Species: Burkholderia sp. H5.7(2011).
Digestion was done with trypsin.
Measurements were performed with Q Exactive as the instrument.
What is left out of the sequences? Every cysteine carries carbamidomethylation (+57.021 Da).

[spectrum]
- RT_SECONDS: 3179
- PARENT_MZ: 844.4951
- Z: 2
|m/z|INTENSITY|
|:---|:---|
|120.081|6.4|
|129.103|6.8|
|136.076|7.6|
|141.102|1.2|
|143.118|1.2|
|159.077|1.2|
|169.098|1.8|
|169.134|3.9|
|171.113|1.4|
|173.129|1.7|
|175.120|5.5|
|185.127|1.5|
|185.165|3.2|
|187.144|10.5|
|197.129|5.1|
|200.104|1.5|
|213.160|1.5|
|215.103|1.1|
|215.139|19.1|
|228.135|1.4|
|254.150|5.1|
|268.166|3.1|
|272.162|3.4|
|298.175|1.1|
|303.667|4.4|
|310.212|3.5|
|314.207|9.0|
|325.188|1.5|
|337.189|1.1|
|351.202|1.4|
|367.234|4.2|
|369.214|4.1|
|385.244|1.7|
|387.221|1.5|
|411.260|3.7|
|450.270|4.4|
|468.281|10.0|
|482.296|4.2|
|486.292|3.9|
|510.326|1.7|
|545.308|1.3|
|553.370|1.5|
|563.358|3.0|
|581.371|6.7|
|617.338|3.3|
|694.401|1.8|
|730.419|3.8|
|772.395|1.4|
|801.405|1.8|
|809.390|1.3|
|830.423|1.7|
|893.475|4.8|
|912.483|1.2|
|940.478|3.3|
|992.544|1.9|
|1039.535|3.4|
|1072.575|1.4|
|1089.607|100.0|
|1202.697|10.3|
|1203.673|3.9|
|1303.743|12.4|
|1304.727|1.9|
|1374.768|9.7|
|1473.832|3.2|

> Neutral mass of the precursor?
Using (m/z − 1.00728) × 2, the mass is 1686.976 Da.

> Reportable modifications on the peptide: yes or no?
None.

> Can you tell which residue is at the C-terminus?
R = arginine.

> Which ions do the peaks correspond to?
175.12 -> y1 +R, 617.34 -> y6, 730.42 -> y7 +L, 893.48 -> y8 +Y, 992.54 -> y9 +V, 1089.61 -> y10 +P, 545.31 -> y10(2+), 1202.70 -> y11 +L, 1303.74 -> y12 +T, 1374.77 -> y13 +A, 1473.83 -> y14 +V, 215.14 -> b2 +TL, 314.21 -> b3 +V, 385.24 -> b4 +A, 486.29 -> b5 +T, 1072.58 -> y10-NH3, 197.13 -> b2-H2O, 367.23 -> b4-H2O, 468.28 -> b5-H2O, 581.37 -> b6-H2O, 187.14 -> a2, 143.12 -> int VA-CO, 171.11 -> int VA, 185.13 -> int AL, 185.17 -> int LV-CO, 213.16 -> int LV, 228.14 -> int LN, 254.15 -> int VAT-H2O, 272.16 -> int VAT, 310.21 -> int LPV, 411.26 -> int TLPV, 136.08 -> imm Y

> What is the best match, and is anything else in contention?
TLVATLPVYLNALSGR (prob. 99%)

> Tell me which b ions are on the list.
b2, b3, b4 and b5.

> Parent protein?
Protein translocase subunit SecA (secA, A0A103QNP4, Burkholderia ubonensis), residues 109 to 124.

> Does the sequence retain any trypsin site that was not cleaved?
No site was missed.